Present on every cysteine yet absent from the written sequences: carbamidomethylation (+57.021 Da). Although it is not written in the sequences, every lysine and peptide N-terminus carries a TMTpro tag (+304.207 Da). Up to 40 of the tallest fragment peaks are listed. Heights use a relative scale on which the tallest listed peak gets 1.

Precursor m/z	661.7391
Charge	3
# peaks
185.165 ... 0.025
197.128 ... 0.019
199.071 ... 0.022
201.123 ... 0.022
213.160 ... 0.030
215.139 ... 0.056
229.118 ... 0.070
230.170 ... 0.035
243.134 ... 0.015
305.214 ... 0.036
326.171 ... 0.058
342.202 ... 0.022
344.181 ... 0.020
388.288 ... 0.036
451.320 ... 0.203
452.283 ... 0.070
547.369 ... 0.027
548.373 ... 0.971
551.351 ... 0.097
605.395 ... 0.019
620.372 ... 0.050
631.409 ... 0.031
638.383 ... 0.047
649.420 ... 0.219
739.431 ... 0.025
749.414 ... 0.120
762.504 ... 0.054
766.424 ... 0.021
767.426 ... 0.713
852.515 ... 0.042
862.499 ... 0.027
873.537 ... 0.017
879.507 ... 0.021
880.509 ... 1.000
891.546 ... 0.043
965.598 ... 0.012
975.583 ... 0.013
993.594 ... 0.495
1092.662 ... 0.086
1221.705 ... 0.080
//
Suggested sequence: FVSELLVEITPK (confident)
Modifications: only the fixed ones
Formula: C81[13C]14H157N15[15N]4O25
Calculated monoisotopic mass: 1982.1949 Da
Explained intensity: 96%
Backbone bonds with an ion: 11 of 11
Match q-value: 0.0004
Order taken from the database: none
Labelled peaks: b5 at 880.509, y2 at 548.373, b4 at 767.426, b6 at 993.594, y3 at 649.420, y1 at 451.320, b4-H2O at 749.414, b2 at 551.351, b7 at 1092.662, b8 at 1221.705, int. VE at 229.118, b1 at 452.283, int. EIT-H2O at 326.171, int. IT at 215.139, y4 at 762.504, b3-H2O at 620.372, b3 at 638.383, y5 at 891.546, a5 at 852.515, intact tag at 305.214, y3-H2O at 631.409, int. LV at 213.160, b5-H2O at 862.499, a4 at 739.431, int. LV-CO at 185.165, int. LVE at 342.202, int. VE-CO at 201.123, int. EIT at 344.181, int. IT-H2O at 197.128, y5-H2O at 873.537, int. EL at 243.134, b6-H2O at 975.583, a6 at 965.598

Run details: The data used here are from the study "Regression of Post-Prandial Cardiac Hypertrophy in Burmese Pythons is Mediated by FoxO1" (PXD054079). The biological material was derived from Python bivittatus. Digest: trypsin. These spectra were measured on Q Exactive HF-X. These are deconvoluted peaks, so an ion of higher charge, the precursor included, can appear at its 1+ m/z.